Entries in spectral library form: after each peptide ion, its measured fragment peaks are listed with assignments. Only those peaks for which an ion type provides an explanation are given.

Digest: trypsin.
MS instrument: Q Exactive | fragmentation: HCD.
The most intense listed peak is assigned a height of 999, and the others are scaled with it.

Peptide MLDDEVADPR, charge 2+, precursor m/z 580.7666
84.045 21 Imm-E-H2O
86.097 316 Imm-L/I
88.040 17 Imm-D
102.055 21 Imm-E
104.053 171 Imm-M
143.118 17 int(VA-CO)
171.112 16 int(VA)
175.119 73 y1
201.123 24 int(LD-CO)
217.137 428 a2
229.118 32 int(LD)
231.061 18 int(DD)
245.077 25 int(DE)
245.132 95 b2
254.161 14 y2-H2O
255.145 22 y2-NH3
272.171 999 y2
344.145 32 int(LDD)
360.103 41 int(DDE)
360.158 36 b3
458.239 44 y4
459.172 21 int(DDEV)
475.185 23 b4
557.304 31 y5
686.345 27 y6
801.373 41 y7
916.393 103 y8
1029.486 16 y9
Confidence: 99%

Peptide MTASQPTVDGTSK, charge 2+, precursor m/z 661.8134
101.071 242 Imm-Q
104.053 203 Imm-M
129.102 200 y1-H2O
147.113 134 y1
205.100 188 a2
215.085 251 b2-H2O
233.095 228 b2
234.145 109 y2
286.122 286 b3-H2O
287.135 63 int(ASQ)
304.133 66 b3
345.177 72 y7-H2O 2+
373.154 69 b4-H2O
392.212 111 y4
507.241 84 y5
786.396 86 y8-H2O
804.409 999 y8
915.441 104 y9-NH3
1019.502 195 y10
1090.537 146 y11
Confidence: 90%